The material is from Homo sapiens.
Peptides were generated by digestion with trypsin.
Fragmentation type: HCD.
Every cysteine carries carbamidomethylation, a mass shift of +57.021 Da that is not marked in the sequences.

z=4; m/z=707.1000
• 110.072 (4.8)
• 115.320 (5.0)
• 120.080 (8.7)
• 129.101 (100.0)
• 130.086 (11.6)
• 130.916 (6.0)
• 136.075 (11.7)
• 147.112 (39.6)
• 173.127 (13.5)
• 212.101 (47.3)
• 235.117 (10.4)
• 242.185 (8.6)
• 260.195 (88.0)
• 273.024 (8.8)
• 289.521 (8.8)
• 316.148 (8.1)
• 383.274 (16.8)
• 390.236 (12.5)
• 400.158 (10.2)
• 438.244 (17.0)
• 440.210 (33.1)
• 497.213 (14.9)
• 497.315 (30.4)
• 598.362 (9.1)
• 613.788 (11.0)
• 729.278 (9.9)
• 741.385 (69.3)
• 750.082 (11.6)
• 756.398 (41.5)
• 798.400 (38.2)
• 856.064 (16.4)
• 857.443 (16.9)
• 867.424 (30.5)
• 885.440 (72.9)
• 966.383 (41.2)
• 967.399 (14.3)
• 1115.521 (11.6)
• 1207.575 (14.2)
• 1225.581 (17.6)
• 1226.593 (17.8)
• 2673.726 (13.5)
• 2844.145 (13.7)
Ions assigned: 147.11 is y1 | 260.20 is y2 | 756.40 is y6 | 1225.58 is y10 | 383.27 is b3 | 497.32 is b4 | 741.39 is b6 | 798.40 is b7 | 885.44 is b8 | 129.10 is y1-H2O | 130.09 is y1-NH3 | 242.19 is y2-H2O | 1207.58 is y10-H2O | 867.42 is b8-H2O | 857.44 is a8 | 212.10 is int(PN) | 235.12 is int(PH) | 400.16 is int(HFD) | 440.21 is int(PNLD) | 497.21 is int(PHFD) | 110.07 is Imm-H | 120.08 is Imm-F | 1226.59 is y10 13C
Potential peptides:
1) RILNEDGSPNLDFKPEDQPHFDIK picked at isotope +1	90%
Modifications: none; Elemental formula: C125H190N34O41; Theoretical neutral mass: 2823.3828 Da; Backbone bonds with an ion: 9 of 23; Source protein: Neudesin (NENF, Q9UMX5); Residues: 146-169; Species: Homo sapiens; Precursor neutral mass: 2824.371 Da (M+1 peak); Order taken from the database: R1-L3, E5-D6, P9-K14, P15-Q18, P19-D22